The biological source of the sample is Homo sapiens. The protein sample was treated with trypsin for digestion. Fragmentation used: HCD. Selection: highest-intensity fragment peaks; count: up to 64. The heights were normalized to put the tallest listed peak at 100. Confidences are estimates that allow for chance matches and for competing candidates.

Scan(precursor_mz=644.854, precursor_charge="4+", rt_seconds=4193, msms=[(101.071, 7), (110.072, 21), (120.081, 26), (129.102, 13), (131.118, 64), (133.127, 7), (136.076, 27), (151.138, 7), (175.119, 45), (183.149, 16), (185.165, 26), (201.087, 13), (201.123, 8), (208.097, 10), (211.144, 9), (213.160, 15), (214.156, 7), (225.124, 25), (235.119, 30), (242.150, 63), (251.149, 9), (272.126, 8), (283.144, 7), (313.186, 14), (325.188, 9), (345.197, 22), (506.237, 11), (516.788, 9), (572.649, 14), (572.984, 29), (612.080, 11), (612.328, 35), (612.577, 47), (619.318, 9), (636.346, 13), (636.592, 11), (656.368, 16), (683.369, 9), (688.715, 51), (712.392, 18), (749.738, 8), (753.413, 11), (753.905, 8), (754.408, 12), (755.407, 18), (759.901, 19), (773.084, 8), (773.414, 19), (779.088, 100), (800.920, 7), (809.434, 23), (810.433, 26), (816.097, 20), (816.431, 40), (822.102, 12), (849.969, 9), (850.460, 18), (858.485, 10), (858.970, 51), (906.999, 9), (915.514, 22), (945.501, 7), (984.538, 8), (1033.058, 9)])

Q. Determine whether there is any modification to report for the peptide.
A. Modifications to report: none.

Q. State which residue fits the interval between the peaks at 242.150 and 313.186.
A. For a gap of 71.036, the match is alanine (A), with residue mass 71.037.

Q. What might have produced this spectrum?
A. LQAEAPHIVVGTPGRVFDMLNRR, probability 99%

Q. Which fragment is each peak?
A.
y21+++	779.09
b2	242.15
y15++	858.97
y18+++	688.72
y1	175.12
int PH	235.12
y15+++	572.98
int IV-CO	185.17
imm(F)	120.08
b2-NH3	225.12
y14++	809.43
y16++	915.51
y5++	345.20
imm(H)	110.07
y13++	759.90
y15-NH3++	850.46
y19+++	712.39
y20+++	755.41
y17+++	656.37
int IV	213.16
b3	313.19
int AE	201.09
y16-NH3++	907.00
y15-H2O++	849.97
int HI	251.15
int AEA	272.13
y14-NH3++	800.92
a2	214.16
imm(Q)	101.07

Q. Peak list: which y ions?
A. y1, y5, y13, y14, y15, y16, y17, y18, y19, y20 and y21.

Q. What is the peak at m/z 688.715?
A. The annotation at m/z 688.715 is y18+++, which stands for the last 18 residues (PHIVVGTPGRVFDMLNRR), charge 3+.

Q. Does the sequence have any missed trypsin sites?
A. Total missed: 2 (after R15 and R22).